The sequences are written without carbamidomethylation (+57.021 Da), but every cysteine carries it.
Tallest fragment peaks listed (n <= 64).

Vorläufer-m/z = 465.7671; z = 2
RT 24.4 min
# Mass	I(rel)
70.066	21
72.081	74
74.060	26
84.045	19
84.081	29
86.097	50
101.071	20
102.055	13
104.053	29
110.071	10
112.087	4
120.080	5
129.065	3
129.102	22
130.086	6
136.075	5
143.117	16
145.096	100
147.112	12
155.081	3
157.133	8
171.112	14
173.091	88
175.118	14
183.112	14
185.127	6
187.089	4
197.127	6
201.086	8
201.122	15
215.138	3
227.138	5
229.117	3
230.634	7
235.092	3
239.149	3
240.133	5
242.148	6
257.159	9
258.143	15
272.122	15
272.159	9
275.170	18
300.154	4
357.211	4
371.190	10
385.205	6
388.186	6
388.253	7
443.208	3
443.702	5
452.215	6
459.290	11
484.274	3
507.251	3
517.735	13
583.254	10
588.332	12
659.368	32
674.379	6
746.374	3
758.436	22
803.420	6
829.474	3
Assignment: TAVAEAIQK (secure)
Elemental formula: C40H71N11O14
Error: +1.6 ppm
Bond coverage: 8 of 8
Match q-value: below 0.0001
Protein: Ribulose-phosphate 3-epimerase (RPEL1, A0A671WDW9)
Location: 240-248
Taxon: Sparus aurata
Stretches of unproven order: none
Assignments:
72.081	imm V
74.060	a1
84.045	imm E-H2O
84.081	imm K-NH3
86.097	imm L/I
101.071	imm Q
102.055	imm E
129.102	y1-H2O
130.086	y1-NH3
143.117	int. AV-CO
145.096	a2
147.112	y1
155.081	b2-H2O
157.133	int. AI-CO
171.112	int. AV
173.091	b2
185.127	int. AI
201.086	int. AE
242.148	int. IQ
257.159	y2-H2O
258.143	y2-NH3
272.122	int. AEA
272.159	b3
275.170	y2
300.154	int. VAE
371.190	int. AVAE
385.205	int. AEAI
388.253	y3
459.290	y4
588.332	y5
659.368	y6
758.436	y7
829.474	y8

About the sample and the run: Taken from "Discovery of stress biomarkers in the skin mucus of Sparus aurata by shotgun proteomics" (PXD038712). The material is from Sparus aurata. Experimental condition: material: skin mucus; treatment: hypoxia. For digestion, trypsin was used. Instrument: Q Exactive.